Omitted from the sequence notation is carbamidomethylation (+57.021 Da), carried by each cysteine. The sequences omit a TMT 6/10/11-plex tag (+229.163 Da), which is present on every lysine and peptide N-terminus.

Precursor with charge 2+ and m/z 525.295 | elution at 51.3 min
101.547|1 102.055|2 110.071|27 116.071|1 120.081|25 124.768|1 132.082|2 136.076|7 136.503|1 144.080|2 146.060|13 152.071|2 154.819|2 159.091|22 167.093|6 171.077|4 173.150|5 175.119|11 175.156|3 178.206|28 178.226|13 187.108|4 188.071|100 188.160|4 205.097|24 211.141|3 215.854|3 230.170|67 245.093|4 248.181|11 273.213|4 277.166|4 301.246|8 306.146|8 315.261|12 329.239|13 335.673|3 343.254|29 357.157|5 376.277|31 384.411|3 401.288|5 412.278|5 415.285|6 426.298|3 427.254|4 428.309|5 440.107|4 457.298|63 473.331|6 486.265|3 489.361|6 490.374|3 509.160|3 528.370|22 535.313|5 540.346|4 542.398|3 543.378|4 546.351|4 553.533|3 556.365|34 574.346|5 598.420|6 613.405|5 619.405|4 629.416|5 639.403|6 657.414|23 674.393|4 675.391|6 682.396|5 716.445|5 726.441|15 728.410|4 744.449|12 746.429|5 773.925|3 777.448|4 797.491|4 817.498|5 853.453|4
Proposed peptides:
1. LNVTSTW, secure
Calculated monoisotopic mass: 1048.5756 Da
Explained intensity: 41%
From protein: Propionyl-CoA carboxylase alpha chain, mitochondrial (Pcca, Q91ZA3)
Position in protein: 586-592
Organism: Mus musculus
Measured neutral mass: 1048.575 Da
Order not shown by the fragments: none
Annotated peaks: 159.091 (W immonium), 205.097 (y1), 230.170 (intact tag), 306.146 (y2), 315.261 (a1), 343.254 (b1), 457.298 (b2), 528.370 (a3), 556.365 (b3), 629.416 (a4), 639.403 (b4-H2O), 657.414 (b4), 726.441 (b5-H2O), 744.449 (b5)

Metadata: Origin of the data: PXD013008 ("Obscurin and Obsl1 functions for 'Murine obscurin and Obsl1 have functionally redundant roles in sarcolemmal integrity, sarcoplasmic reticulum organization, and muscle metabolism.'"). Source organism: Mus musculus. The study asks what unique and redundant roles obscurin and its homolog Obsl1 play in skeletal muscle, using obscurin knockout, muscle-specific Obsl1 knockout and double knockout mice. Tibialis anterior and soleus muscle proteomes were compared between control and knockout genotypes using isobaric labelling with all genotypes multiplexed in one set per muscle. Recorded for this sample: run type: fraction series; material: soleus muscle. The proteins were cleaved with trypsin. Run on LTQ Orbitrap Elite, fragmented with HCD.